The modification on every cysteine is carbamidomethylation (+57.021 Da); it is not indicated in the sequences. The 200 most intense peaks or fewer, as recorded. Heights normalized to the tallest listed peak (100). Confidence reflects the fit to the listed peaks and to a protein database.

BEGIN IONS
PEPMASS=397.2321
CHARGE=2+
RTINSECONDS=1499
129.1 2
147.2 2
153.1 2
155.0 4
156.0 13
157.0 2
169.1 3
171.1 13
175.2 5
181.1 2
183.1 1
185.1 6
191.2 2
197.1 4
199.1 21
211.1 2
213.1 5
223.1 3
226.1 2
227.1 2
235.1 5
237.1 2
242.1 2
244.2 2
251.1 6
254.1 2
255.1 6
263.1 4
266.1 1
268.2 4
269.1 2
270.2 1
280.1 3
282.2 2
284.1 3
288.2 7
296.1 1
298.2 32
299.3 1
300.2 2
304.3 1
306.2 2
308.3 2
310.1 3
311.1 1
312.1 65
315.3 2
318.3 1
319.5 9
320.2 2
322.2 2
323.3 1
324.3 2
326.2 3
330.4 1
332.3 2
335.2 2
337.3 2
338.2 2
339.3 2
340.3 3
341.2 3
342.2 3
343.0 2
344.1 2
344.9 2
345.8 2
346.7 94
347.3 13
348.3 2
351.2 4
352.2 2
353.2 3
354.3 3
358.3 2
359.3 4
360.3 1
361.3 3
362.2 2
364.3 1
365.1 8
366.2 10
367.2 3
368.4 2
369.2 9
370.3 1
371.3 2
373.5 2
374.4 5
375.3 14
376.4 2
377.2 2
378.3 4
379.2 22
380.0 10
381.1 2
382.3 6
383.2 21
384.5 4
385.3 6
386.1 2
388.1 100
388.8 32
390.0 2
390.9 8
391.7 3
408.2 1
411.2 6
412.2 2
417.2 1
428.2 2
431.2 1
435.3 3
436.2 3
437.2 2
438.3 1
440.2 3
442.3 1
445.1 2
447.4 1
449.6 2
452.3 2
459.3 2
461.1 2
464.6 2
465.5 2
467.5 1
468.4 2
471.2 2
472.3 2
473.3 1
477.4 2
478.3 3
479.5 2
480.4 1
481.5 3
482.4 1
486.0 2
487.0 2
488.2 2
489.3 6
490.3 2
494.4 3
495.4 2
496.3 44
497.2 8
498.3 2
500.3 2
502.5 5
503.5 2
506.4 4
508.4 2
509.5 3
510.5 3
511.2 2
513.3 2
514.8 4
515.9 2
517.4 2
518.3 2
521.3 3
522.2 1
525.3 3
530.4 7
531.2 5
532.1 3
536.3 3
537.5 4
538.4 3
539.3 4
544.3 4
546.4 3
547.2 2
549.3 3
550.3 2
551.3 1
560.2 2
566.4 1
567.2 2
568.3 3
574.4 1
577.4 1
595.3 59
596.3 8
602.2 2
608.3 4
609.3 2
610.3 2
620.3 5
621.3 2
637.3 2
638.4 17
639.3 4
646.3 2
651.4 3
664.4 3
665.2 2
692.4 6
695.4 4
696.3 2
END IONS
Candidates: {"TPVLQVH": "almost certain"}
Calculated mass: 792.4494 Da
Precursor error: +0.3 ppm
Matched intensity: 45%
Cleavages seen: 6 of 6
Cleavage: one end was not made by the enzyme
Assigned peaks: y1 at 156.0, a2 at 171.1, b2-H2O at 181.1, b2 at 199.1, y2 at 255.1, b3-H2O at 280.1, b3 at 298.2, y6(2+) at 346.7, y3-H2O at 365.1, y3-NH3 at 366.2, y3-NH3 13C at 367.2, y3 at 383.2, precursor-H2O(2+) at 388.1, b4 at 411.2, b4 13C at 412.2, y4 at 496.3, y4 13C at 497.2, b5-H2O at 521.3, b5 at 539.3, y5 at 595.3, y5 13C at 596.3, b6 at 638.4, b6 13C at 639.3, y6 at 692.4

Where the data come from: Synthetic tryptic peptide pools, 1 h LC gradient, Orbitrap Fusion Lumos, DDA with HCD, ion trap CID, ETD fragmentation methods. Sample conditions: run type: standard; material: synthetic tryptic peptide pool. Fragmentation mode: CID. Low-resolution MS/MS; allow 0.5 m/z on fragment masses. The peptides are synthetic standards.